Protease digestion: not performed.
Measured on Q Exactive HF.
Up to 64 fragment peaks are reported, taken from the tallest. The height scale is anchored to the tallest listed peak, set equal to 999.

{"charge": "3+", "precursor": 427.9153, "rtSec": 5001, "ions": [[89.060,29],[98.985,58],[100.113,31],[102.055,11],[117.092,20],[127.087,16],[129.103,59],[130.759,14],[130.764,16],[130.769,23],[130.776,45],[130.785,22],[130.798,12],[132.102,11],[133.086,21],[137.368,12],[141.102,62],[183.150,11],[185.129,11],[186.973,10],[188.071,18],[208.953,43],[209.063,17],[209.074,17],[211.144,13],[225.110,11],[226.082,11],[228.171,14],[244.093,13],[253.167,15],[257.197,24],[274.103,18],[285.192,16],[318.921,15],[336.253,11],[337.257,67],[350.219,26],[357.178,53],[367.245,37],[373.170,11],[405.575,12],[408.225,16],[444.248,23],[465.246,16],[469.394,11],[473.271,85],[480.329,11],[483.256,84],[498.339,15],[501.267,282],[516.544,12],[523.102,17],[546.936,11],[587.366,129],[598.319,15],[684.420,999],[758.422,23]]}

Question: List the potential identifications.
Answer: KVSEGPPLRLW, high

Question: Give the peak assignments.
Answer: 102.055 -> imm. E; 211.144 -> b2-NH3; 228.171 -> b2; 274.103 -> SEG internal; 367.245 -> PLR internal; 373.170 -> VSEG internal; 444.248 -> b4; 473.271 -> a5; 480.329 -> PLRL internal; 483.256 -> b5-H2O; 501.267 -> b5; 587.366 -> y4; 598.319 -> b6; 684.420 -> y5

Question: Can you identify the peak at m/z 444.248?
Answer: The m/z 444.248 peak is b4, meaning the first 4 residues (KVSE), charge 1+.

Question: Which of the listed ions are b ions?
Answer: b2, b4, b5 and b6.